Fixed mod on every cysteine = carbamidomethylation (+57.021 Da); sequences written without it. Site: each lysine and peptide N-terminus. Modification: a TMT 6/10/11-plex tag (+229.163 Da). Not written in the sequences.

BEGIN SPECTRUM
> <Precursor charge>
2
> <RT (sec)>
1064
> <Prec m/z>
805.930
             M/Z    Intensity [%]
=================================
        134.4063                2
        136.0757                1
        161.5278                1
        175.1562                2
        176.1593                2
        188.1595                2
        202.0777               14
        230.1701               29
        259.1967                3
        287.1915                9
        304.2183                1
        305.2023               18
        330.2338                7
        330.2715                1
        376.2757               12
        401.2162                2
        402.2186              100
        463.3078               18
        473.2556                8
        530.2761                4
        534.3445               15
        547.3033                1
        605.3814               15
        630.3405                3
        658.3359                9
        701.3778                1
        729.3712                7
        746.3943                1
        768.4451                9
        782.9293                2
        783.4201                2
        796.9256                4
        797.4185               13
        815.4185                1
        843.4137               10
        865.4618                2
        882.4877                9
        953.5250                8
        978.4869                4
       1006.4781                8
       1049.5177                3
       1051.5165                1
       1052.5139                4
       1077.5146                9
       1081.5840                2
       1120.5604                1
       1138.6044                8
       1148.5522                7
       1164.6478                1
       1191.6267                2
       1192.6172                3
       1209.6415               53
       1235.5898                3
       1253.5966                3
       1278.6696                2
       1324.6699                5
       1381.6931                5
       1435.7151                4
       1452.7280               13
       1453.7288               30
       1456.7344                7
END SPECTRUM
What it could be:
1. GN(+0.98)AGQANYAASK: 0.99
Formula: C63[13C]8H113N17[15N]2O23 | Monoisotopic mass: 1609.8466 Da | Bonds covered: 11 of 11 | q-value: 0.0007 | Residues whose order the peaks leave open: none
Fragment ions:
136.08: immonium Y
230.17: tag ion
259.20: a1
287.19: b1
376.28: y1
402.22: b2
463.31: y2
473.26: b3
530.28: b4
534.34: y3
605.38: y4
630.34: a5
658.34: b5
701.38: a6
729.37: b6
768.45: y5
796.93: precursor-H2O²⁺
797.42: precursor-NH3²⁺
815.42: a7
843.41: b7
865.46: y6-NH3
882.49: y6
953.53: y7
978.49: a8
1006.48: b8
1049.52: a9
1077.51: b9
1081.58: y8
1120.56: a10
1138.60: y9
1148.55: b10
1191.63: y10-H2O
1192.62: y10-NH3
1209.64: y10
1235.59: b11
1324.67: y11

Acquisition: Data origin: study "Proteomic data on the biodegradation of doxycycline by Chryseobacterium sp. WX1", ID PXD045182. The analysed material came from Chryseobacterium sp. P567. Digestion was done with trypsin. Mass spectrometer Orbitrap Exploris 480, fragmentation HCD.